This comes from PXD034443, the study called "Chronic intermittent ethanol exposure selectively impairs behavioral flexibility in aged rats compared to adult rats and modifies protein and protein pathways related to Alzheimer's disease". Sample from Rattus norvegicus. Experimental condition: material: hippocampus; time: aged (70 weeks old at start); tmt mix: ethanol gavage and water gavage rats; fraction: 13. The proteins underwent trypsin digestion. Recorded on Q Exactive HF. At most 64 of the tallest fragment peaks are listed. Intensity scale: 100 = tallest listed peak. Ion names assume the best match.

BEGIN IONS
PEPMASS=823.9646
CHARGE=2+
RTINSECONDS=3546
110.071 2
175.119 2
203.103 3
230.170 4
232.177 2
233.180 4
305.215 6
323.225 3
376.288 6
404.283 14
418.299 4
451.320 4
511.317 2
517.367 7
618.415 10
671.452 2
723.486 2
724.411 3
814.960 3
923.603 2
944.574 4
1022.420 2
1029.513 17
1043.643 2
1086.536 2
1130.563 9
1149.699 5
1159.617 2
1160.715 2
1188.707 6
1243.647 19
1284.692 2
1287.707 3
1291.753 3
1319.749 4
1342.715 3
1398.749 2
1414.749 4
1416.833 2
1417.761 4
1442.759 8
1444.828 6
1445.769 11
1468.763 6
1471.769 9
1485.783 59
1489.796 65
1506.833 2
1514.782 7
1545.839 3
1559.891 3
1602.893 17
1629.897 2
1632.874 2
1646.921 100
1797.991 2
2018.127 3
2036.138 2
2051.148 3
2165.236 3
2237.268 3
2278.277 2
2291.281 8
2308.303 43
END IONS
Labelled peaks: y2 +PS 203.103, y9 1029.513, y10 +T 1130.563, y11 +L 1243.647, b1 +(tmtpro)-V 404.283, b2 +L 517.367, b3 +T 618.415, b6 +PTQ 944.574, b7 +V 1043.643, b10 +MNR 1444.828, a1 376.288, a10 1416.833, p-18^2+ 814.960, p 1646.921, tag ion 305.215
Sequence: (tmtpro)-VLTPTQVMNRPS (prob. 0.99)
Formula: C65[13C]7H124N18[15N]2O21S; Matched intensity: 38%; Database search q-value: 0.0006; Protein match: Phosphatidylethanolamine-binding protein 1 (Pebp1, P31044); Taxon: Rattus norvegicus; Precursor neutral mass: 1645.915 Da